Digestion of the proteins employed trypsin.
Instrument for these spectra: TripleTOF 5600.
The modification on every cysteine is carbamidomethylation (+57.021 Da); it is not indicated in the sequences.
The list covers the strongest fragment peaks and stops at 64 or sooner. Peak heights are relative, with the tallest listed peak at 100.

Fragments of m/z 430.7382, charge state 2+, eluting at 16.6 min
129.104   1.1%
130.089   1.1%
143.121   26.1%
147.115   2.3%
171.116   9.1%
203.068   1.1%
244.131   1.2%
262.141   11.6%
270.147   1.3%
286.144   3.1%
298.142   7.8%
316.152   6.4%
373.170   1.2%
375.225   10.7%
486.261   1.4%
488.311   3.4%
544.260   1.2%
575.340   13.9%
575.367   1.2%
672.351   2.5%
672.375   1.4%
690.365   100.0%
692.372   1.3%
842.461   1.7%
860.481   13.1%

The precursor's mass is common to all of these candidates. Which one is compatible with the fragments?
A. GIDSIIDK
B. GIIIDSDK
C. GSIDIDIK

A = GIDSIIDK.

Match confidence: almost certain
What each peak is: y1 (147.12), y2 (262.14), y3 (375.23), y4 (488.31), y5 (575.34), y6 (690.37), b2 (171.12), b3 (286.14), b4 (373.17), b5 (486.26), y1-H2O (129.10), y1-NH3 (130.09), y2-H2O (244.13), y6-H2O (672.35), a2 (143.12), parent (860.48), int DS (203.07), int IDS-H2O (298.14), int IDS (316.15)